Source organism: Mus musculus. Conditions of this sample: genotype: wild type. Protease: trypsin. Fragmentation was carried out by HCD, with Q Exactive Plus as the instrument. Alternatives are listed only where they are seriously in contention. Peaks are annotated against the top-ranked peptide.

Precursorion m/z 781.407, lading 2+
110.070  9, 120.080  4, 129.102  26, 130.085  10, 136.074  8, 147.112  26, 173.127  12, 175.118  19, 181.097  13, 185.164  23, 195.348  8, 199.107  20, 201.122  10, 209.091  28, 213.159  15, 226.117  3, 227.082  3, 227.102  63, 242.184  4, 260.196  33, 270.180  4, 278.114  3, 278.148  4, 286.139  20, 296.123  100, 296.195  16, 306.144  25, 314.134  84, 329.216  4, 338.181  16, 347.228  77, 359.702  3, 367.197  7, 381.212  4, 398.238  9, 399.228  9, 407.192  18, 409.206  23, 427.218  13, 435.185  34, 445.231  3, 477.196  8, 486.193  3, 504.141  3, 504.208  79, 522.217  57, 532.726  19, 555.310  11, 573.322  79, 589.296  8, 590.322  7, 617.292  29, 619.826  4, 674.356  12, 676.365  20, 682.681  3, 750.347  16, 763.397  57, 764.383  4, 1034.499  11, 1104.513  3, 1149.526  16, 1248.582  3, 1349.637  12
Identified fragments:
129.102: y1-H2O
130.085: y1-NH3
147.112: y1
185.164: a2
213.159: b2
296.195: b3-H2O
590.322: y5
750.347: y6
1034.499: y9
1149.526: y10
1248.582: y11
1349.637: y12
Peptide matches:
1. VITVDGNIC(+57.02)SGK(+57.02)NK (confidence 35%)